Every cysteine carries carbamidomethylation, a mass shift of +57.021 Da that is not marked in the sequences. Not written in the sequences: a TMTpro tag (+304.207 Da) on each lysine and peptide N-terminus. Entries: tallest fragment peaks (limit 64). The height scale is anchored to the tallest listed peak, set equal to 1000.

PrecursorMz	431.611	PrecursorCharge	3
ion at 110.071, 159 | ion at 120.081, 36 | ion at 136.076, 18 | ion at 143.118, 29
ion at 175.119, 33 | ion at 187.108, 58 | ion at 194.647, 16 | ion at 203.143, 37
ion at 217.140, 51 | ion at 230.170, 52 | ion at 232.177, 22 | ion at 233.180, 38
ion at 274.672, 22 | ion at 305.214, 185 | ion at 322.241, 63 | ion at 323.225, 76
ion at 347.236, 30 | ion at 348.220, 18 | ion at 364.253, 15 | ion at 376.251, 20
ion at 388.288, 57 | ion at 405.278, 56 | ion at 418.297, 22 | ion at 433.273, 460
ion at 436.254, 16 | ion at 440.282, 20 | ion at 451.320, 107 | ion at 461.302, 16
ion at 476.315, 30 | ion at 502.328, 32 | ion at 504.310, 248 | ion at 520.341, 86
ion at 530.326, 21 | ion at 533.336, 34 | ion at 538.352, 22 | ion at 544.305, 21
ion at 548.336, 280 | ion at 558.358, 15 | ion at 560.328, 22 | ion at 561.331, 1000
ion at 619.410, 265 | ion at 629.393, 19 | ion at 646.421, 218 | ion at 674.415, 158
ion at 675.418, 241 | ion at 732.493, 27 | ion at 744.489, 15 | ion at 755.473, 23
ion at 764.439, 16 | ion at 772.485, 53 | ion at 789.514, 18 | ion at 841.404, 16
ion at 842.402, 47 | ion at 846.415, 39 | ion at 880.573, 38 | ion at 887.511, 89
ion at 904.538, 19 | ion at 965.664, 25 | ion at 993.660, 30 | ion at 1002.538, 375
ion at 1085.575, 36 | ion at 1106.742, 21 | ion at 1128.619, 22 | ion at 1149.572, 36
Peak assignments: y1 +K (451.32) | y2 +S[-18.0106] (520.34) | y3 +V (619.41) | y4 +L (732.49) | y5 +G (789.51) | b1 +Q (433.27) | b2 +A (504.31) | b3 +G (561.33) | b4 +L (674.42) | y2-H2O (502.33) | y5-NH3 (772.49) | b3-NH3 (544.31) | b5-H2O (755.47) | a1 (405.28) | a2 (476.32) | a3 (533.34) | a4 (646.42) | tag ion (305.21)
Top candidate: QAGLVS[-18.0106]K
Est. probability: 90%
Modified residues: dehydration on S6 | Elemental formula: C46[13C]14H103N11[15N]4O15 | Cleavages seen: 6 of 6 | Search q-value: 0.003

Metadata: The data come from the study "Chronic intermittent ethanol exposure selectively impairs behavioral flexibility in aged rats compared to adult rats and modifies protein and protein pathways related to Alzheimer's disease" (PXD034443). Taxon: Rattus norvegicus. Experimental condition: material: hippocampus; time: aged (70 weeks old at start); tmt mix: ethanol gavage and water gavage rats; fraction: 10. The proteins were cleaved with trypsin. Data acquired on Q Exactive HF.